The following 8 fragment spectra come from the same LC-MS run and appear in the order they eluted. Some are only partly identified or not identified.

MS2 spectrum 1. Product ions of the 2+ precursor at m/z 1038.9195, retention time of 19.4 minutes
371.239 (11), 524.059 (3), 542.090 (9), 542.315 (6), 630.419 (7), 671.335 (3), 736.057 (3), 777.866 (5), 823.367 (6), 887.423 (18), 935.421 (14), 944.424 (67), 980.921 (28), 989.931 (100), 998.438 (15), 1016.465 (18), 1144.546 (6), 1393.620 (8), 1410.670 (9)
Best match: GFEGS(ph)C(cam)SQKESEEGNPVR, 0.45; or GFEGSC(cam)S(ph)QKESEEGNPVR, 0.45
Protein: 17S U2 SnRNP complex component HTATSF1 (HTATSF1, O43719)
Residues: 475-492
Interpreted peaks (top candidate): p-H3PO4++ 989.931 | y9+ 1016.465 | y8+ 887.423 | y9-H2O+ 998.438 | y3+ 371.239 | y15-H3PO4++ 823.367 | y5+ 542.315 | y10+ 1144.546 | y6+ 671.335

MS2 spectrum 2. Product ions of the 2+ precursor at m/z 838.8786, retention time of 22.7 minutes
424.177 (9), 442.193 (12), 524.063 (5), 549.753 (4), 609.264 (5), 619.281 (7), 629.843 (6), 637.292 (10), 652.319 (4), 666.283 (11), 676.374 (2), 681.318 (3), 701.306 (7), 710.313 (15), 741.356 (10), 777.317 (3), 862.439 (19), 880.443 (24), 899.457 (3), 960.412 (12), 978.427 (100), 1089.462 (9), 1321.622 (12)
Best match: GSLPDTQPSQGPST(ph)PK, 0.65; or GSLPDTQPSQGPS(ph)TPK, 0.25
Protein: Kinesin-like protein KIF18B (KIF18B, Q86Y91)
Residues: 661-676
Interpreted peaks (top candidate): y9+ 978.427 | y9-H3PO4+ 880.443 | y13++ 710.313 | y13-H3PO4+ 1321.622 | y9-H2O+ 960.412 | int. PDTQ 442.193 | y6+ 666.283 | y10-NH3+ 1089.462 | y13-H2O++ 701.306 | y5+ 609.264 | y7-NH3+ 777.317 | b7-H2O+ 681.318

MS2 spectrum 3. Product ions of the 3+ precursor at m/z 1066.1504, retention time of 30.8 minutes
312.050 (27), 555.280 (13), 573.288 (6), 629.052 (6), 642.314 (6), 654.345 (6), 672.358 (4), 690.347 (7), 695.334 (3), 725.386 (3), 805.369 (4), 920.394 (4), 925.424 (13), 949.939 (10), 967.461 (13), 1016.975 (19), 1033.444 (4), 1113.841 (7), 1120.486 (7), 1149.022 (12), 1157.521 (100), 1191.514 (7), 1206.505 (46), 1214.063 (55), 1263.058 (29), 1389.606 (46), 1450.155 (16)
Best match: VTVDTGVIPASEEKAET(ph)PTAAEDDNEGDKK, 0.70; or VTVDTGVIPAS(ph)EEKAETPTAAEDDNEGDKK, 0.20
Protein: Eukaryotic translation initiation factor 5B (EIF5B, O60841)
Residues: 285-314
Interpreted peaks (top candidate): y22-H3PO4++ 1157.521 | y23-H3PO4++ 1214.063 | y13+ 1389.606 | y22++ 1206.505 | y23++ 1263.058 | b6-H2O+ 555.280 | y6+ 690.347 | y10+ 1120.486 | y11+ 1191.514 | b6+ 573.288 | b7-H2O+ 654.345 | int. PASEEK 642.314 | y7+ 805.369 | y8+ 920.394 | b7+ 672.358

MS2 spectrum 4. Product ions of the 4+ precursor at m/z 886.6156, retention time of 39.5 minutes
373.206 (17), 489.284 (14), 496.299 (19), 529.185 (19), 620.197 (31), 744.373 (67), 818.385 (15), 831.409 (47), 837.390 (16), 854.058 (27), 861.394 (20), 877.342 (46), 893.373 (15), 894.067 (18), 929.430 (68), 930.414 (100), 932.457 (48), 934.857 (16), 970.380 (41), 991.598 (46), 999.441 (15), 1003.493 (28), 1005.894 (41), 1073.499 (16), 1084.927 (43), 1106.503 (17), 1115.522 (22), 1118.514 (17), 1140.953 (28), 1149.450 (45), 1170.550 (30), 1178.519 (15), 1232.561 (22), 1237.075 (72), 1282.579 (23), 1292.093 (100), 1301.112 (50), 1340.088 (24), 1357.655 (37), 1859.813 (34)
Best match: (ac)-SSENC(cam)FVAENSS(ph)LHPESGQENDATSPHFSTR, 0.40; or (ac)-SSENC(cam)FVAENS(ph)SLHPESGQENDATSPHFSTR, 0.40
Protein: Early activation antigen CD69 (CD69, Q07108)
Residues: 2-32
Interpreted peaks (top candidate): y17++ 930.414 | y6+ 744.373 | y8+ 932.457 | y7+ 831.409 | y17+ 1859.813 | b5+ 620.197 | y9+ 1003.493 | y11+ 1232.561 | y10+ 1118.514 | y24+++ 893.373

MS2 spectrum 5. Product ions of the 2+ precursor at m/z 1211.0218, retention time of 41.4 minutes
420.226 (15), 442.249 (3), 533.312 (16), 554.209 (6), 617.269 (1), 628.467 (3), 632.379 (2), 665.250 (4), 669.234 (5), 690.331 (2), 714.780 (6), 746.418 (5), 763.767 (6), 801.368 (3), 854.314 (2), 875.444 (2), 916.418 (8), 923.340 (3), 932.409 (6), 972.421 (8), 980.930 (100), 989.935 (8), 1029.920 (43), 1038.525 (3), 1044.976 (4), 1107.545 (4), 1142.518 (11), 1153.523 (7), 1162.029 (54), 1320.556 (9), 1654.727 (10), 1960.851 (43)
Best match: FSKPPEDDDANS(ph)YENVLIC(cam)K, 0.99
Molecular formula: C101H154N25O40PS
Bonds covered: 7 of 19
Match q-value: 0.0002
Protein: Linker for activation of T-cells family member 2 (LAT2, Q9GZY6)
Residues: 124-143
Residues whose order the peaks leave open: F1-K3, P4-D7, D8-S12, Y13-E14, I18-K20
Interpreted peaks: y17-H3PO4++ 980.930 | p-H3PO4++ 1162.029 | y17-H3PO4+ 1960.851 | y17++ 1029.920 | y4+ 533.312 | y3+ 420.226 | y16-H3PO4++ 932.409 | int. PPEDD 554.209 | y6+ 746.418 | int. PPEDDD 669.234 | y18-H3PO4++ 1044.976 | y9-H3PO4+ 1107.545 | y8+ 1038.525 | b7+ 801.368 | b4-H2O+ 442.249 | y5+ 632.379

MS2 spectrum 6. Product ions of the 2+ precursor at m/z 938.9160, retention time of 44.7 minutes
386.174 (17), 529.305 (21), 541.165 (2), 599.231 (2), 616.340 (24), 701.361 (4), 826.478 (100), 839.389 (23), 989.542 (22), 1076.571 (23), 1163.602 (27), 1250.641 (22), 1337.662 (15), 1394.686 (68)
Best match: RS(ph)TDSSSVSGSLQQETK, 0.35; or RST(ph)DSSSVSGSLQQETK, 0.15; or RSTDS(ph)SSVSGSLQQETK, 0.10; or RSTDSS(ph)SVSGSLQQETK, 0.10
Interpreted peaks (top candidate): y11+ 1163.602 | y10+ 1076.571 | y12+ 1250.641 | y13+ 1337.662

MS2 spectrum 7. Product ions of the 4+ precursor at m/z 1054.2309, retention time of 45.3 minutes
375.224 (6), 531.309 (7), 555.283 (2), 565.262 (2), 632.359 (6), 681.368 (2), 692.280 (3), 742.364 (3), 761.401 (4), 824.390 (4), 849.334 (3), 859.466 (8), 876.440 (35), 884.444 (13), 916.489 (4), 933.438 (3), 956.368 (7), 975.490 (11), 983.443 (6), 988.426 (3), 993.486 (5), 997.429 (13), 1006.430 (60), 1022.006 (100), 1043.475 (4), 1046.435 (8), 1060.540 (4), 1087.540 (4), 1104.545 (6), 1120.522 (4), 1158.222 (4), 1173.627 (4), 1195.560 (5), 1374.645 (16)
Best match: FRVQGEAVGNIQENTQT(ph)PTVQEESEEEEVDETGVEVK, 0.30; or FRVQGEAVGNIQENTQTPTVQEES(ph)EEEEVDETGVEVK, 0.15; or FRVQGEAVGNIQENT(ph)QTPTVQEESEEEEVDETGVEVK, 0.05; or FRVQGEAVGNIQENTQTPT(ph)VQEESEEEEVDETGVEVK, 0.05
Interpreted peaks (top candidate): y8+ 876.440 | y9+ 975.490 | b4+ 531.309 | y3+ 375.224 | y10+ 1104.545 | y6+ 632.359 | y7+ 761.401

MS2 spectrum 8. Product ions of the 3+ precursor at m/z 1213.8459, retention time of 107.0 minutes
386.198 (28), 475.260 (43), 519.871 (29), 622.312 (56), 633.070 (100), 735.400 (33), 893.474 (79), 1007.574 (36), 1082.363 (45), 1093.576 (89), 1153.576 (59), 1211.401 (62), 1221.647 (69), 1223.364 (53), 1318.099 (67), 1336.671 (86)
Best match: ALGGEDS(ph)ENEEELGDEAM(ox)M(ox)ALDQSLASLFAEQK, 0.90
Molecular formula: C146H232N37O65PS2
Bonds covered: 9 of 32
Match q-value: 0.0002
Protein: Myb-binding protein 1A (MYBBP1A, Q9BQG0)
Residues: 769-801
Residues whose order the peaks leave open: A1-E10, E12-L21, S24-L25, A26-S27, A30-K33
Interpreted peaks: y10+ 1093.576 | y12+ 1336.671 | y8+ 893.474 | y11+ 1221.647 | b11+ 1211.401 | y5+ 622.312 | b10+ 1082.363 | y4+ 475.260 | y6+ 735.400 | y3-H2O+ 386.198

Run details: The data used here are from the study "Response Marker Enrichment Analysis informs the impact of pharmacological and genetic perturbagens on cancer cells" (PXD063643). The sample originates from Homo sapiens. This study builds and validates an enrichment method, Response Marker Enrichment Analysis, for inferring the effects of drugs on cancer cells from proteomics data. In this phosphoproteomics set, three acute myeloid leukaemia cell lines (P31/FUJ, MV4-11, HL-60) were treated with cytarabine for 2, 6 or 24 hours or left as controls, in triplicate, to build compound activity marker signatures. The sample: strain: P31/FUJ; material: acute myeloid leukaemia cell line cells; health: acute myeloid leukaemia; treatment: cytarabine; dose: 2 µM; time: 24 h; extract: phosphopeptide enrichment (TiO2). The digesting enzyme was trypsin. The measurements were made on Q Exactive.